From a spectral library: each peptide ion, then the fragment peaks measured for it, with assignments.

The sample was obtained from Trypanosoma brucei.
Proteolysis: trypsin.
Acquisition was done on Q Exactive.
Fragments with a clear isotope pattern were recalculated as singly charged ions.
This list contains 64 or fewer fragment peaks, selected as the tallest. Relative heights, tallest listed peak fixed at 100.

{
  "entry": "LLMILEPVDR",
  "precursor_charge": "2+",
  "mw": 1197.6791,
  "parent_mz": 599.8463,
  "mz_array": [101.071,102.055,104.053,110.072,120.081,129.103,130.065,130.086,136.076,143.118,147.113,157.134,158.092,159.077,159.092,159.113,169.097,169.134,171.114,172.116,173.129,175.119,183.113,185.129,185.165,187.109,195.087,197.129,199.107,199.181,201.124,211.143,213.159,215.139,217.137,227.176,229.118,239.115,243.134,245.132,261.158,313.194,340.259,348.156,356.217,358.216,389.211,469.243,476.247,486.267,500.357,537.286,575.314,597.300,605.305,615.309,701.378,728.393,736.357,841.481,858.469,972.521,974.518,984.522],
  "intensity_array": [5,3,12,13,27,12,7,7,20,2,10,5,2,2,6,3,2,7,4,4,9,37,2,3,6,4,3,3,2,72,8,2,2,2,37,87,2,2,5,16,2,7,2,2,2,25,2,11,3,62,2,2,2,5,8,27,4,100,2,49,2,77,2,3],
  "ion": ["","immonium E","immonium M","","","","","","","","","","y1-NH3","","","","","internal-PV-CO","","","","y1","","","","","","internal-PV","","a2","","","","internal-LE-CO","internal-LM-CO","b2","","","internal-LE","internal-LM","","","","","internal-ILE","b3","y3","y4-NH3","","y4","","","","y5-H2O","","y5","","y6","","y7","","y8","",""]
}
Estimated confidence: very strong, 99%

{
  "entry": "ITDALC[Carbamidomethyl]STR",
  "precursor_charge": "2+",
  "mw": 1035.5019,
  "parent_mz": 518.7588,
  "mz_array": [101.072,102.055,110.072,113.071,120.081,129.066,129.103,130.086,131.082,133.061,136.076,142.123,143.118,147.113,149.045,158.092,159.076,167.056,171.113,173.128,175.119,187.071,187.144,197.128,201.123,215.140,217.082,223.064,228.098,229.119,239.095,244.165,246.156,258.145,281.051,288.117,294.182,299.062,312.156,330.166,344.977,359.028,363.198,401.202,415.036,459.303,494.260,504.292,523.230,530.345,593.331,636.314,645.372,647.297,704.364,707.351,721.390,732.383,792.422,808.427,822.379,879.455,923.426,1034.569],
  "intensity_array": [11,6,16,3,10,4,32,10,12,4,37,14,5,20,10,4,18,32,4,7,28,4,33,5,26,19,8,5,4,6,9,4,6,6,10,9,9,100,4,4,25,18,8,4,20,6,7,6,28,10,10,21,13,4,5,39,8,5,5,28,80,10,56,26],
  "ion": ["","","","","","","","","","","","","","","","y1-NH3","","","","","y1","","a2","b2-H2O","","b2","","","","","","","","","","internal-TDA","","","b3-H2O","b3","","","y3","b4","","","","","y4","","","y5","","","","y6","","","","","y7","","y8",""]
}
Estimated confidence: very strong, 99%